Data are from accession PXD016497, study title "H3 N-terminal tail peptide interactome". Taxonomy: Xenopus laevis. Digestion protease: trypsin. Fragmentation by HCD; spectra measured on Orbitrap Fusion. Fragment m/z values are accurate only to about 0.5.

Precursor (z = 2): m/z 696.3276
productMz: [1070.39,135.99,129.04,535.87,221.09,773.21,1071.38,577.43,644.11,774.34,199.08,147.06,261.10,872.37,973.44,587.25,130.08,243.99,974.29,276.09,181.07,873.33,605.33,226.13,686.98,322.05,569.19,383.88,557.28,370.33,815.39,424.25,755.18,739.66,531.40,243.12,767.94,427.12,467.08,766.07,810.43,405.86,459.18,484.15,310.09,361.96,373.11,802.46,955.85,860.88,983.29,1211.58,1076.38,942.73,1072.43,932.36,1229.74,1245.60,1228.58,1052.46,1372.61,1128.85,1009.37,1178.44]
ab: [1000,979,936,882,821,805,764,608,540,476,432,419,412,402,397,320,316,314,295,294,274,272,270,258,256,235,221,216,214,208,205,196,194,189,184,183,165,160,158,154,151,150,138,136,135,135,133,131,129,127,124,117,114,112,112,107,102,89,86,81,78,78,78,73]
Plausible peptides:
- YGTPTVEGYYNK, secure
Modifications: none; Molecular formula: C64H90N14O21; Matched intensity: 54%; Bond coverage: 11 of 11; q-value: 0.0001; Precursor neutral mass: 1390.641 Da; Residues whose order the peaks leave open: none
Annotated peaks: y9 (1070.39) | y1-H2O (129.04) | y9(2+) (535.87) | b2 (221.09) | y6 (773.21) | y9+i (1071.38) | y5 (644.11) | y6+i (774.34) | y1 (147.06) | y2 (261.10) | y7 (872.37) | y8 (973.44) | y4 (587.25) | y8+i (974.29) | y7+i (873.33) | b3 (322.05) | y4-H2O (569.19) | y3 (424.25) | y2-H2O (243.12) | y11-NH3 (1211.58) | b11 (1245.60) | y11 (1228.58) | y9-H2O (1052.46)